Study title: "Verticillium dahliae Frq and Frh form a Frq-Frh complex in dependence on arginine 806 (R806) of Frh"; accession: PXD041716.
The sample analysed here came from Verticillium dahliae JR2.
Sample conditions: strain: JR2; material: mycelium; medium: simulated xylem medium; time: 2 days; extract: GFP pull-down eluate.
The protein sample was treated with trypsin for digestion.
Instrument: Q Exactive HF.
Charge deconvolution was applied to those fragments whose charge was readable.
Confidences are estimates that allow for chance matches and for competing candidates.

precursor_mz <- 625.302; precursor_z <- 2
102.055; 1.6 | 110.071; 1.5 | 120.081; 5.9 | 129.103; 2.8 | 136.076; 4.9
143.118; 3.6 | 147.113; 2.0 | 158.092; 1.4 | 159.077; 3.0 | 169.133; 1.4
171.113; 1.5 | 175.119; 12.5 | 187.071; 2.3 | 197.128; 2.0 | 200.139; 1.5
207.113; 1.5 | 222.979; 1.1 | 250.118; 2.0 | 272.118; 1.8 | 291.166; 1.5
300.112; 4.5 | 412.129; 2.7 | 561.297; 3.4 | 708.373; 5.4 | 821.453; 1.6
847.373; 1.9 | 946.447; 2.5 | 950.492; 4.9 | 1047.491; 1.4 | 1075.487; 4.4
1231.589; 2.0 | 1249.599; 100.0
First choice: C(pyrocam)REIFSAVER
Estimated confidence: moderate
Alternatives: -
Neutral mass: 1248.589 Da
Peak assignments: y_1 at 175.119; y_5 at 561.297; y_6 at 708.373; y_7 at 821.453; y_8 at 950.492; b_2 at 300.112; b_7 at 847.373; b_8 at 946.447; b_9 at 1075.487; y_1-NH3 at 158.092; b_3-NH3 at 412.129; a_2 at 272.118; a_9 at 1047.491; precursor at 1249.599; imm(E) at 102.055; imm(F) at 120.081